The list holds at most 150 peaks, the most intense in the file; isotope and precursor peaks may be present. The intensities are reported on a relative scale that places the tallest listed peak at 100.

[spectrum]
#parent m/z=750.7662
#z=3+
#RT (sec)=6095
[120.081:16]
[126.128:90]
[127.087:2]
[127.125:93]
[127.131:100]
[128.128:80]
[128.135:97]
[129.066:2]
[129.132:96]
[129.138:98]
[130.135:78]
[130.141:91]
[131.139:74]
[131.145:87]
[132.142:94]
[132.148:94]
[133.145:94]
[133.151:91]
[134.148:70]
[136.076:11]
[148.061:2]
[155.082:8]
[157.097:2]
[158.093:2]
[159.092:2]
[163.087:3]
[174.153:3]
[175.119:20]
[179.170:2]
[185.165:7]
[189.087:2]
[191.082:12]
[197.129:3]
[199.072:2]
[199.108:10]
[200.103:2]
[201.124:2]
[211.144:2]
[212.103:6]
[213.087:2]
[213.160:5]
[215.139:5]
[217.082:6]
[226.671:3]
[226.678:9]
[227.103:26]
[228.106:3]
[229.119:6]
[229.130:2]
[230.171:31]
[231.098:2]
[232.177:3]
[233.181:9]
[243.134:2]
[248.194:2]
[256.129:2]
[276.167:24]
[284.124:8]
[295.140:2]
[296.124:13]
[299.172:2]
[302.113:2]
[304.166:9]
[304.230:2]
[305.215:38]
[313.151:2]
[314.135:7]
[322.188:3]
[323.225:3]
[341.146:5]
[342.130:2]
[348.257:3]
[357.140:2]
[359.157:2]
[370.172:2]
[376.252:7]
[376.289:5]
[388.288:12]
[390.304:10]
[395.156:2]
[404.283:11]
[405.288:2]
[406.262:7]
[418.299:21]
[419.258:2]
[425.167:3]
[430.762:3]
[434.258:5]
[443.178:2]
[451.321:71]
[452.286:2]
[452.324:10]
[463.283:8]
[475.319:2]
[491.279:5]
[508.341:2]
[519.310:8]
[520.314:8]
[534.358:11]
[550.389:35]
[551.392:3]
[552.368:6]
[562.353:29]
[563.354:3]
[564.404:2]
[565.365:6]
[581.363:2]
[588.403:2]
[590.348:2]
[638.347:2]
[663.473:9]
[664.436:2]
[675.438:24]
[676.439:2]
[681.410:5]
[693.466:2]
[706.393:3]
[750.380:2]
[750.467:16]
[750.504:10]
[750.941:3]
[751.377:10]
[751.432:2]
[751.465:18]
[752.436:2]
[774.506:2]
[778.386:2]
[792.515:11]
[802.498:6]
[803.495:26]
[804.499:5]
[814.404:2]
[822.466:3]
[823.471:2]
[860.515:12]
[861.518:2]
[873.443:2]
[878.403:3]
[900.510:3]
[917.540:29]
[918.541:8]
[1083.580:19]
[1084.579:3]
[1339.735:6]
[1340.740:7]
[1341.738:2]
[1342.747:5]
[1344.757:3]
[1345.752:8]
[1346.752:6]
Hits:
#1 [TMTpro]-TGVLQGGPESEVEIVK[TMTpro]	99%
Modifications: a TMTpro tag on the N-terminus and a TMTpro tag on K16; Molecular formula: C87[13C]14H170N20[15N]4O32; Theoretical neutral mass: 2249.2764 Da; Precursor mass error: +0.2 ppm; Share of listed intensity explained: 76%; Cleavages seen: 11 of 15; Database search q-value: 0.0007; From protein: Pyruvate kinase PKLR (Pklr, P12928); Location: 164-179; Protein's organism: Rattus norvegicus; Observed mass: 2249.277 Da; Order not shown by the fragments: P8-V12
What each peak is:
- 451.32: y1
- 550.39: y2
- 663.47: y3
- 792.52: y4
- 406.26: b1
- 463.28: b2
- 562.35: b3
- 675.44: b4
- 803.50: b5
- 860.52: b6
- 917.54: b7
- 774.51: y4-H2O
- 900.51: b7-NH3
- 534.36: a3
- 212.10: internal GGP
- 284.12: internal GPE
- 296.12: internal PES-H2O
- 299.17: internal LQG
- 314.14: internal PES
- 341.15: internal GGPE
- 443.18: internal PESE
- 305.22: tag ion
- 126.13: reporter ion
- 127.13: reporter ion
- 127.13: reporter ion
- 128.13: reporter ion
- 128.14: reporter ion
- 129.13: reporter ion
- 129.14: reporter ion
- 130.14: reporter ion
- 130.14: reporter ion
- 131.14: reporter ion
- 131.15: reporter ion
- 132.14: reporter ion
- 132.15: reporter ion
- 133.15: reporter ion
- 133.15: reporter ion
- 134.15: reporter ion
- 452.32: y1 M+1
- 551.39: y2 M+1
- 563.35: b3 M+1
- 676.44: b4 M+1
- 804.50: b5 M+1
- 861.52: b6 M+1
- 918.54: b7 M+1

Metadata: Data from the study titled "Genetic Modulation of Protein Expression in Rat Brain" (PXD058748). Source species: Rattus norvegicus. Cleaved with trypsin. The instrument was Orbitrap Fusion, and the fragmentation method was HCD.